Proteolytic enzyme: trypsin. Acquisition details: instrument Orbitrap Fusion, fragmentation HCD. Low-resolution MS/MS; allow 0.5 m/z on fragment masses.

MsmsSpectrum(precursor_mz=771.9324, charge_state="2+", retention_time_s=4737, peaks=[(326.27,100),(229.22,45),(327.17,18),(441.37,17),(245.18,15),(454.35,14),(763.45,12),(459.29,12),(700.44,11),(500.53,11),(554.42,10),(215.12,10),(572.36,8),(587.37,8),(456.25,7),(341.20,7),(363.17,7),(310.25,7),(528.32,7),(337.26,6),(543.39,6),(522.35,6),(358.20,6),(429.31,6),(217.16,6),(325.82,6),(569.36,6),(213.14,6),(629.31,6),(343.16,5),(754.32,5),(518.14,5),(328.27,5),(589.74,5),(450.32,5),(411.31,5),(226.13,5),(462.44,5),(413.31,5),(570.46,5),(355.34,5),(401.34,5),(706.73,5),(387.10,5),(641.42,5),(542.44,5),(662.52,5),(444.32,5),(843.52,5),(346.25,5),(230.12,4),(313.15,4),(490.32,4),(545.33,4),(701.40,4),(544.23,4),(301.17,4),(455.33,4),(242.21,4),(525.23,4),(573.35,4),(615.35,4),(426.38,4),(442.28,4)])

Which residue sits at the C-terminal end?
It is leucine or isoleucine (L/I).

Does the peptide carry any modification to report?
No, there is none to report.

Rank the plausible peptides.
MIITLQPGYSIPPL (confidence 0.98)

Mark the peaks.
y2 +PL = 229.22, y3 +P = 326.27, y8 = 843.52, b2 +MI = 245.18, b3 +I = 358.20, b4 +T = 459.29, b5 +L = 572.36, b6 +Q = 700.44, b4-H2O = 441.37, b5-H2O = 554.42, a2 = 217.16, b6 isotope = 701.40